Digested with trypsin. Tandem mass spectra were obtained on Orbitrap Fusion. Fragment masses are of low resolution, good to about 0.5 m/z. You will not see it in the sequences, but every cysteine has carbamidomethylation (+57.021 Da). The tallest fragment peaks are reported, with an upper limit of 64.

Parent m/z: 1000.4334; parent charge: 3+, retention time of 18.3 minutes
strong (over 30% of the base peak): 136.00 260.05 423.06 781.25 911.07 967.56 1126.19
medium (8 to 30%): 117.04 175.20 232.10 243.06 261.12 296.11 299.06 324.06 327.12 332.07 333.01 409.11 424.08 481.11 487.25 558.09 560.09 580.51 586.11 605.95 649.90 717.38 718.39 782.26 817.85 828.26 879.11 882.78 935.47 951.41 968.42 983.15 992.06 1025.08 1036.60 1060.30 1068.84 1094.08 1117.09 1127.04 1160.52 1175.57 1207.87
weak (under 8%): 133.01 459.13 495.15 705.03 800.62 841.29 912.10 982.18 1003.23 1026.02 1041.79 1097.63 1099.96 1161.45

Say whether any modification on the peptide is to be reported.
Yes. Present: oxidation on M20.

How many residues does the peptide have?
It has 24 residues.

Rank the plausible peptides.
VCYYYDSDIGNYYYGQGHPM(ox)KPHR
Estimated confidence: 0.99
Next best: -

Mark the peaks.
136.00 imm Y
175.20 y1
232.10 a2
260.05 b2
409.11 y3
423.06 b3
586.11 b4
781.25 y6
782.26 y6 iso1
882.78 y14^2+
911.07 y15^2+
951.41 b7
967.56 y16^2+ or y23^3+
1025.08 y17^2+
1041.79 b17^2+
1068.84 y18^2+
1117.09 y19-18^2+
1126.19 y19^2+
1160.52 y10
1207.87 y20^2+

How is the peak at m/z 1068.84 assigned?
Peak m/z 1068.84 -> y18^2+: the last 18 residues (SDIGNYYYGQGHPMKPHR), charge 2+.

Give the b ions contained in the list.
b2, b3, b4, b7 and b17.

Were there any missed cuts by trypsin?
No site was missed.

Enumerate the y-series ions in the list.
y1, y3, y6, y10, y14, y15, y17, y18, y19 and y20.